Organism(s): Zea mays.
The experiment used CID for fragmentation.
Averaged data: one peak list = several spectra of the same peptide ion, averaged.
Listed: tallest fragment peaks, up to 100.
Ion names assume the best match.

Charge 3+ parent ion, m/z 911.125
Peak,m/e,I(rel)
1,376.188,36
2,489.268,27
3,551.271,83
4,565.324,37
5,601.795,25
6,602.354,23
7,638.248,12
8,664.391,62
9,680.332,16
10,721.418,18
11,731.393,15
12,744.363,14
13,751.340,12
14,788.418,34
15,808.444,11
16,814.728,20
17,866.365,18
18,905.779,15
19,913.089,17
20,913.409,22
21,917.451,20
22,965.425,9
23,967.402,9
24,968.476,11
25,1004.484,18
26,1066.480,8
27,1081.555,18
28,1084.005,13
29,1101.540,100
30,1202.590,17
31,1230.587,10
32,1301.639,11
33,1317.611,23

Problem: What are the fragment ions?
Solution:
376.188	y3 +SNR
489.268	y4 +I
602.354	y5 +L
731.393	y6 +E
788.418	y7 +G
917.451	y8 +E
1004.484	y9 +S
1101.540	y10 +P
551.271	y10++
1202.590	y11 +T
601.795	y11++
1317.611	y12 +D
744.363	y14++ +GI
1084.005	y20++
1230.587	y23++ +PPV
565.324	b6
664.391	b7 +V
721.418	b8 +G
808.444	b9 +S
968.476	b10 +C(+57.02)
1081.555	b11 +L
1301.639	b13 +YG

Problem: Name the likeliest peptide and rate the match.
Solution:
1) IASPPVVGSC(+57.02)LYGIDTPSEGELISNR [firm, 99%]

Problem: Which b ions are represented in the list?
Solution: b6, b7, b8, b9, b10, b11 and b13.

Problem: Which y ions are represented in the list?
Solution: y3, y4, y5, y6, y7, y8, y9, y10, y11, y12, y14, y20 and y23.

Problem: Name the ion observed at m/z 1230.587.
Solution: The peak at m/z 1230.587 is assigned to y23++, which represents the last 23 residues (PPVVGSCLYGIDTPSEGELISNR), charge 2+.